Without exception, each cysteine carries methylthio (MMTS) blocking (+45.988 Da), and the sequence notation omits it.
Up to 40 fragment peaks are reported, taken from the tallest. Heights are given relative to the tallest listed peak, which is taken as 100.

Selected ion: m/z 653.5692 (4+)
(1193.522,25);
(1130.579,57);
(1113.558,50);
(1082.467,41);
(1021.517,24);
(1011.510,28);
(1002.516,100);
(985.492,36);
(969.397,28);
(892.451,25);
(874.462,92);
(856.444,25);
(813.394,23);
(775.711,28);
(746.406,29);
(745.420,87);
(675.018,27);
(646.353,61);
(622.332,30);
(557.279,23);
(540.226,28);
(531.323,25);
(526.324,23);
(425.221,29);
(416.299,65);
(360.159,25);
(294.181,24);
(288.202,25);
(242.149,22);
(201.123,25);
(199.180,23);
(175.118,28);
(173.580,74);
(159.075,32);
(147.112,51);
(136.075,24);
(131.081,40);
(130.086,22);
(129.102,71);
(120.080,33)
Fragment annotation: 147.112: y1+, 416.299: y3+, 531.323: y4+, 646.353: y5+, 745.420: y6+, 874.462: y7+, 1002.516: y8+, 1130.579: y9+, 622.332: y10++, 1011.510: y17++, 775.711: y20+++, 159.075: b2+, 129.102: y1-H2O+, 130.086: y1-NH3+, 856.444: y7-H2O+, 985.492: y8-NH3+, 1113.558: y9-NH3+, 557.279: y9-NH3++, 131.081: a2+, 242.149: int QL
Best candidate: ASQSSEPHESSQLLQQEVDDLRK, probability 99%
PTMs: none
Precursor error: -1.7 ppm
Bond coverage: 12 of 22
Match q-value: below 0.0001
From protein: Thyroid hormone receptor interactor 11 (Trip11, B2RY51)
Protein positions: 1329-1351
Observed mass: 2610.248 Da
Order not shown by the fragments: A1-S2, S4-E6, P7-L13, L21-R22

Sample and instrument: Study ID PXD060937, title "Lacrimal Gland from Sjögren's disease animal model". The sample derives from Mus musculus. Experimental condition: material: lacrimal gland; strain: BALB/c; health: healthy control; time: 38 weeks of age; extract: urea lysate, S-Trap tryptic digest. Digestion: trypsin. Acquisition details: instrument Orbitrap Fusion ETD, fragmentation HCD.